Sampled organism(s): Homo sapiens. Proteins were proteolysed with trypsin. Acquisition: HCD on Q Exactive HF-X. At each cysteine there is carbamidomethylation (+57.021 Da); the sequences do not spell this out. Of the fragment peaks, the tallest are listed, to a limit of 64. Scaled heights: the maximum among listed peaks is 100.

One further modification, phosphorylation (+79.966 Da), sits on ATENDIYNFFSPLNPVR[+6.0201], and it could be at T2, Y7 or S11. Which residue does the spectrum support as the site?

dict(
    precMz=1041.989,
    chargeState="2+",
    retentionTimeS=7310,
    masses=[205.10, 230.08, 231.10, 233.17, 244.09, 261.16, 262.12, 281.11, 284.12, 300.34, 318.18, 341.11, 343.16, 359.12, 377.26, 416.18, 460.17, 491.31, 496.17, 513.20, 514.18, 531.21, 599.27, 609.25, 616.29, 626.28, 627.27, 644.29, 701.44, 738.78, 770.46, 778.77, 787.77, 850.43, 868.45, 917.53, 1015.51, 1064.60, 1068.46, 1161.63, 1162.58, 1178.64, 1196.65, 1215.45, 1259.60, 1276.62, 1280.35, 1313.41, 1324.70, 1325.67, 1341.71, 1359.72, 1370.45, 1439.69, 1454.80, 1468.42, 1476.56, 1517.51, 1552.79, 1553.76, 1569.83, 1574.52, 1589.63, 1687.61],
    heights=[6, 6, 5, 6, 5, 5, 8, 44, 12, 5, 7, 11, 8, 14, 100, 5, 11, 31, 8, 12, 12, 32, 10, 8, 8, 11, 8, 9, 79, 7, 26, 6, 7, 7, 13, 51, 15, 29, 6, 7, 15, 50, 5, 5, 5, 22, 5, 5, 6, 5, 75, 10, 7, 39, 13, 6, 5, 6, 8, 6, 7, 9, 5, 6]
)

Evidence: y8 at 1015.51, y9 at 1162.58 and y10 at 1276.62. Fits S11. Does not fit Y7. For b5 at 531.21, y10 at 1276.62 and y11 at 1439.69, S11 gives a match and placement on T2 gives none. Position of the modification: S11. Written out: ATENDIYNFFS[+79.9663]PLNPVR[+6.0201].

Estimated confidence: very strong
Fragment assignments: y3 = 377.26, y4 = 491.31, y6 = 701.44, y7 = 868.45, y8 = 1015.51, y9 = 1162.58, y10 = 1276.62, y11 = 1439.69, y12 = 1552.79, b4 = 416.18, b5 = 531.21, b6 = 644.29, b9 = 1068.46, y7-H3PO4 = 770.46, y7-H2O = 850.43, y8-H3PO4 = 917.53, y9-H3PO4 = 1064.60, y10-H3PO4 = 1178.64, y10-NH3 = 1259.60, y11-H3PO4 = 1341.71, y12-H3PO4 = 1454.80, y13-H3PO4 = 1569.83, b3-H2O = 284.12, b5-H2O = 513.20, b5-NH3 = 514.18, b6-H2O = 626.28, b6-NH3 = 627.27, a6 = 616.29, int ND = 230.08, int TE = 231.10, int EN = 244.09, int NF = 262.12, int END-H2O = 341.11, int NDI = 343.16, int END = 359.12, int TEND = 460.17